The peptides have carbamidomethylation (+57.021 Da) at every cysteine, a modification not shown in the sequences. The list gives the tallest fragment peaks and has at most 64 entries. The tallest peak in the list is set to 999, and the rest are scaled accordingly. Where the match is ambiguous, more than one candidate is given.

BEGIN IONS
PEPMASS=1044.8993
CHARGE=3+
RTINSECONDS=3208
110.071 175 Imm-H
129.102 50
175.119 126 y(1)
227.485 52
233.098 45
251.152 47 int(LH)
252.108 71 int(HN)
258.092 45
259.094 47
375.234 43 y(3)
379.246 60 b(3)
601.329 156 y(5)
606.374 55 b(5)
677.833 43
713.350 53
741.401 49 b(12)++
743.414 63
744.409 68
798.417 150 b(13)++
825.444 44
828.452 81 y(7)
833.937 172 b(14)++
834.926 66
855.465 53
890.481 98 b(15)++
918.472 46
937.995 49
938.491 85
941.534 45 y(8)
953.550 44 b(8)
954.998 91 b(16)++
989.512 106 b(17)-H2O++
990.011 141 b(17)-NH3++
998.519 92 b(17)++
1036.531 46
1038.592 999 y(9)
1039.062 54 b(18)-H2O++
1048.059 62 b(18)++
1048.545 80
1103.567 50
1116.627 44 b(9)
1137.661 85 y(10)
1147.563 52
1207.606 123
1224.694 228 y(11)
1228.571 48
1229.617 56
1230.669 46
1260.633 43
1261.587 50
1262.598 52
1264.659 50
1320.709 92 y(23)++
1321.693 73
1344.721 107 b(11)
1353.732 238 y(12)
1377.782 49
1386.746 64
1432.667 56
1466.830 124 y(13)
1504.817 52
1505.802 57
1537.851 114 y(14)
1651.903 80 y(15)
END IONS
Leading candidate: KLHNLSFLYLDHNALESVPLNLPESLR - very high
Elemental formula: C143H226N38O41
Mass error: -0.2 ppm
Cleavages seen: 18 of 26
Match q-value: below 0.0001
Source protein: Mimecan (OGN, P19879)
Residues: 212-238
Observed mass: 3131.676 Da

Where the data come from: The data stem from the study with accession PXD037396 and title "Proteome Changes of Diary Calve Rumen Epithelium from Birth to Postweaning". Origin (species): Bos taurus. Recorded for this sample: strain: Holstein; material: rumen epithelium. Protease for the digest: trypsin. Note that the data were acquired on Q Exactive HF with HCD fragmentation.